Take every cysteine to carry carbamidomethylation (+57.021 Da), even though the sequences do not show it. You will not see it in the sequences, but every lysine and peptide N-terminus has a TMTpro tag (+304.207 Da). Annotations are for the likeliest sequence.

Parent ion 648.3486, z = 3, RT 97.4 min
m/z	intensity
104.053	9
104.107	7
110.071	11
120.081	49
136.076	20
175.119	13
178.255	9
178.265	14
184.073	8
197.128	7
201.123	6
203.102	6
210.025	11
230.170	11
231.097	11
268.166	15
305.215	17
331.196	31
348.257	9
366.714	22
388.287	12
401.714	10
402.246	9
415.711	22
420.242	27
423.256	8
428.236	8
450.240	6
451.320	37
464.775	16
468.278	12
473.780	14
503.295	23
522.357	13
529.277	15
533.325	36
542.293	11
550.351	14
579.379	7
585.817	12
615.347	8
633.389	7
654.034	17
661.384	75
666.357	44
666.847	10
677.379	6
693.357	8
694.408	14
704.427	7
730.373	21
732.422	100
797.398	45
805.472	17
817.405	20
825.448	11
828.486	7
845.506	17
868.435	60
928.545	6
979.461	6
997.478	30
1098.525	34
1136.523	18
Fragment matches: y1 (175.119), y3 (402.246), y4 (503.295), y5 (666.357), y6 (797.398), y7 (868.435), y8 (997.478), y9 (1098.525), b1 (420.242), b2 (533.325), b3 (661.384), b4 (732.422), b5 (845.506), y8-H2O (979.461), b5-NH3 (828.486), b6-H2O (928.545), a3 (633.389), a4 (704.427), internal TE-CO (203.102), internal TE (231.097), Imm-M (104.053), Imm-Y (136.076), intact tag (305.215)
Ranking:
  DLQALTEAMYTNLR	0.99
Chemical formula: C78[13C]7H140N20[15N]2O27S | Monoisotopic mass: 1942.0155 Da | Bond coverage: 12 of 13 | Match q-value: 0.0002 | From protein: Prostacyclin synthase (Ptgis, O35074) | Protein's organism: Mus musculus

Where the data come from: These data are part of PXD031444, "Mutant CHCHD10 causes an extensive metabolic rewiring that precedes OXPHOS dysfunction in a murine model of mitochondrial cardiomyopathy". organism=Mus musculus. Experimental condition: material: heart. Digestion enzyme: trypsin. Instrument: Orbitrap Fusion Lumos, HCD.